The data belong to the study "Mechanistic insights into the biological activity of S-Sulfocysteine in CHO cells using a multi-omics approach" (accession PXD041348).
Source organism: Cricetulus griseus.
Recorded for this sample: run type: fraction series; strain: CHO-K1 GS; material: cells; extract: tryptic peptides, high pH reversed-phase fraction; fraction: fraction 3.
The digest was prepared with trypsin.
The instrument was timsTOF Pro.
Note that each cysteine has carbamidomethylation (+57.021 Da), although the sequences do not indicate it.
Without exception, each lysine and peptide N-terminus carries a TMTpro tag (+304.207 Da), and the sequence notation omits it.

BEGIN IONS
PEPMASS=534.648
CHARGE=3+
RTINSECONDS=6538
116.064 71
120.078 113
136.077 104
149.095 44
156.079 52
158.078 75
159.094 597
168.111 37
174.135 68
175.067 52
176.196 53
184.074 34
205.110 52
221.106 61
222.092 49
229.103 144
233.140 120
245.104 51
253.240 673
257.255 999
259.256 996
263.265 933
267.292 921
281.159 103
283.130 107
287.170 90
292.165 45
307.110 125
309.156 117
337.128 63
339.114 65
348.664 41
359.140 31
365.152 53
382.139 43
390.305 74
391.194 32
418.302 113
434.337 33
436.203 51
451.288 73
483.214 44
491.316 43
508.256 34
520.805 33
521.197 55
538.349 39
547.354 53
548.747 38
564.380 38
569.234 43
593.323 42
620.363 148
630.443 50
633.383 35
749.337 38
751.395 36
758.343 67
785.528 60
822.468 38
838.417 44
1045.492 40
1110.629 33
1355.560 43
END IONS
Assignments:
538.349,y2+
491.316,b2+
620.363,b3+
751.395,b4+
838.417,b5+
Candidates, best first:
  SVEMSIISK: 0.90
Modifications: only the fixed ones | Cleavages seen: 5 of 8 | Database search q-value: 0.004